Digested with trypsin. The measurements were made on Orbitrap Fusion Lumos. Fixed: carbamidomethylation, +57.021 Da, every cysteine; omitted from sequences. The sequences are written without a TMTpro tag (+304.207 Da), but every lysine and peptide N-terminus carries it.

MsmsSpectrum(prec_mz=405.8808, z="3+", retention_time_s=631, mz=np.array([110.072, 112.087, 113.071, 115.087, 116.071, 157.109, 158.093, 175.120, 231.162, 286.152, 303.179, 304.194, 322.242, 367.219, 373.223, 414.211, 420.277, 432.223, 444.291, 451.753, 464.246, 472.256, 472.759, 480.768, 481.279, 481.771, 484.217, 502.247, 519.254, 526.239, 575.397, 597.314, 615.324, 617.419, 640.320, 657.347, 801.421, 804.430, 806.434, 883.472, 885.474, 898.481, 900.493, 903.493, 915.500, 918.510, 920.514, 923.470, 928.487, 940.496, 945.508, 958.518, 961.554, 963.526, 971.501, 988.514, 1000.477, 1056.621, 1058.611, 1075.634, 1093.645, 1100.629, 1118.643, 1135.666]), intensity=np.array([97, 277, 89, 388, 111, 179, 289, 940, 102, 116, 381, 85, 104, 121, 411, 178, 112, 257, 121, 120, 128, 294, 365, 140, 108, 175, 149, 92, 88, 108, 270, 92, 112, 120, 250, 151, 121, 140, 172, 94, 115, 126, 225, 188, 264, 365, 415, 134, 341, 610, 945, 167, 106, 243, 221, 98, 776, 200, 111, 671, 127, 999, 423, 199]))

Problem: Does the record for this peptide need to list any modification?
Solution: Yes, record phosphorylation on S3.

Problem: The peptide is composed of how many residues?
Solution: Number of residues: 7.

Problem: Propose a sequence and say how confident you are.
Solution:
- RRS(+79.97)EGAR, 0.99

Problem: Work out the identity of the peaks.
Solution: 175.12 = y1, 373.22 = parent-H3PO4 3+, 303.18 = y3, 158.09 = y1-NH3, 112.09 = imm. R-NH3, 432.22 = y4, 157.11 = y1-H2O, 414.21 = y4-H2O, 657.35 = y6-H3PO4, 617.42 = b2, 286.15 = y3-NH3, 231.16 = b1 2+

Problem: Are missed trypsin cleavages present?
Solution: No cut occurred after R1 and R2, so the count is 2.